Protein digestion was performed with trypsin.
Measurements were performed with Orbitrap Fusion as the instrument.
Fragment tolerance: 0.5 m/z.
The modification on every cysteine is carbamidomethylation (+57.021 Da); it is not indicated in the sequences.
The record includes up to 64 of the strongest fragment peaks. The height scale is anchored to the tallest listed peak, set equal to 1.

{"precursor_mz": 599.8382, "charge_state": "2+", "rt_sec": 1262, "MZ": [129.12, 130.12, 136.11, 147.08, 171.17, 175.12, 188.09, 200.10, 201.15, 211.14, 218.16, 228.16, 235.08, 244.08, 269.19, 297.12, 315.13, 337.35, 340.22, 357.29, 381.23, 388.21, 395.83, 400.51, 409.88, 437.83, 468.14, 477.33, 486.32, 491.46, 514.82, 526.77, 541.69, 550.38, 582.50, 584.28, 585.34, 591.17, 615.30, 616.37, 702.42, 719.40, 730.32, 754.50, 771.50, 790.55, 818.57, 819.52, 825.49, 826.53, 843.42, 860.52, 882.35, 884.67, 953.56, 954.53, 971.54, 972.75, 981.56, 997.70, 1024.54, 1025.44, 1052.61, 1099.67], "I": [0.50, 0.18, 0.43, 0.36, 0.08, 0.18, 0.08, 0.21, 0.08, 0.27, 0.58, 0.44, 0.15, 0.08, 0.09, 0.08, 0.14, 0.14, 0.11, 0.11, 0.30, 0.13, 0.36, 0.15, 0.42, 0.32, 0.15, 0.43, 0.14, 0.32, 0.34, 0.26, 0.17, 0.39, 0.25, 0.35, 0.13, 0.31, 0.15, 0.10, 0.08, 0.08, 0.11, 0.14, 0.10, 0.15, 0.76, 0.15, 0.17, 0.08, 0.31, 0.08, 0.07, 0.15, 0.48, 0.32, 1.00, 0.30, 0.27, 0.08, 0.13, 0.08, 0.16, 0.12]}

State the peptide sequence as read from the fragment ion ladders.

Charge 2+ and m/z 599.8382 put the neutral mass of the precursor at 1197.662 Da.

Start at 19.018 (water plus a proton) and follow the y series from the C-terminus:
y1 147.08: +128.06 = K/Q
y2 218.16: +71.08 = A
y3 381.23: +163.07 = Y
y5 615.30: +234.07 = a gap consistent with A + Y, or F + S, or H + P, or M(+15.99) + S
y6 771.50: +156.20 = R
y8 971.54: +200.04 = a gap consistent with A + E, or L/I + S, or T + V
y9 1099.67: +128.13 = K/Q
From the final y ion to the full peptide (MH+): 99.00 = V

b fragments, read from the N-terminus, starting with one proton (1.007):
b2 228.16: +227.15 = a gap consistent with A + R, or K/Q + V, or L/I + N
b3 315.13: +86.97 = S
b5 584.28: +269.15 = a gap consistent with L/I + R
b7 818.57: +234.29 = a gap consistent with A + Y, or F + S, or H + P, or M(+15.99) + S
b8 981.56: +162.99 = Y
b9 1052.61: +71.05 = A
What is left from the last b ion to MH+ less water: 128.05 = K/Q

b 315.13 plus y 771.50 differs from the neutral mass plus two protons by 113.05 = L/I

From these steps alone: V(K/Q)SLR[234.29 Da]YA(K/Q). I and L are not distinguished.

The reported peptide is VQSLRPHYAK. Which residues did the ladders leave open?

The gap of 234.29 is PH, calculated 234.112.
Whole peptide: calculated 1197.662 Da, measured 1197.662.

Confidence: very high
Matched peaks:
971.54 y(8)+
818.57 b(7)+
218.16 y(2)+
129.12 y(1)-H2O+
228.16 b(2)+
136.11 immonium Y
409.88 b(7)++
550.38 y(9)++
147.08 y(1)+
584.28 b(5)+
491.46 b(8)++
591.17 precursor-H2O++
381.23 y(3)+
211.14 b(2)-NH3+
981.56 b(8)+
526.77 b(9)++
200.10 a(2)+ or y(2)-H2O+
1052.61 b(9)+
615.30 y(5)+
819.52 b(7)+ isotope
486.32 y(8)++
315.13 b(3)+
1024.54 a(9)+
585.34 b(5)+ isotope
1099.67 y(9)+
771.50 y(6)+
297.12 b(3)-H2O+